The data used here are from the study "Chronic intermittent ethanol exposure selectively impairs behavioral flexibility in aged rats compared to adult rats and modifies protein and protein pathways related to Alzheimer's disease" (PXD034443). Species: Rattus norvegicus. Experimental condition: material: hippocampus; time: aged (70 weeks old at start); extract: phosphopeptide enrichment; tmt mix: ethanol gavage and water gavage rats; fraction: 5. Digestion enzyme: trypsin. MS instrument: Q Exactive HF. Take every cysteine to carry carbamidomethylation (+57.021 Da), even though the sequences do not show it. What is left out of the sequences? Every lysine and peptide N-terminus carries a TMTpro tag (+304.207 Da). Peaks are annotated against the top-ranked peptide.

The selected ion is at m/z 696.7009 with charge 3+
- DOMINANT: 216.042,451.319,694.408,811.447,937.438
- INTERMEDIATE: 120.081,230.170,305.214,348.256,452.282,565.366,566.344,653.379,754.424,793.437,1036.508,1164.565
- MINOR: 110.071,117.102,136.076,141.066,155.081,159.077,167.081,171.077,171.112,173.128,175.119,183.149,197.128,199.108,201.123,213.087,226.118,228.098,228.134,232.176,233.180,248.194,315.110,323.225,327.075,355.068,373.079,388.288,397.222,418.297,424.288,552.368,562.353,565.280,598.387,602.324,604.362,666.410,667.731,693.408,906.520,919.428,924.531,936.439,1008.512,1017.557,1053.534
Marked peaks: y1 +K 451.319, y2 +D 566.344, y3 +S 653.379, y4 +T 754.424, y5 +G 811.447, y6 +L 924.531, b1 +F 452.282, b2 +L 565.366, b3 +E 694.408, b4 +Y[Phospho] 937.438, b5 +V 1036.508, b6 +Q 1164.565, y5-H2O 793.437, y5-H2O²⁺ 397.222, y6-H2O 906.520, b4-H2O 919.428, a1 424.288, a3 666.410, a5 1008.512, GT-H2O internal 141.066, GT internal 159.077, LG internal 171.112, VQ internal 228.134, EY[Phospho]-H2O internal 355.068, EY[Phospho] internal 373.079, immonium F 120.081, immonium Y 136.076, immonium Y(ph) 216.042, intact tag 305.214
Possible sequences:
- FLEY[Phospho]VQLGTSDK, probability 99%
Modifications: phosphorylation on Y4
Formula: C80[13C]14H149N16[15N]4O30P
Monoisotopic mass: 2087.0837 Da
Explained intensity: 80%
Backbone bonds with an ion: 11 of 11
From protein: SH3 and multiple ankyrin repeat domains protein 1 (Shank1, Q9WV48)
Protein positions: 183-194
Species: Rattus norvegicus
Residues the ladder does not order: none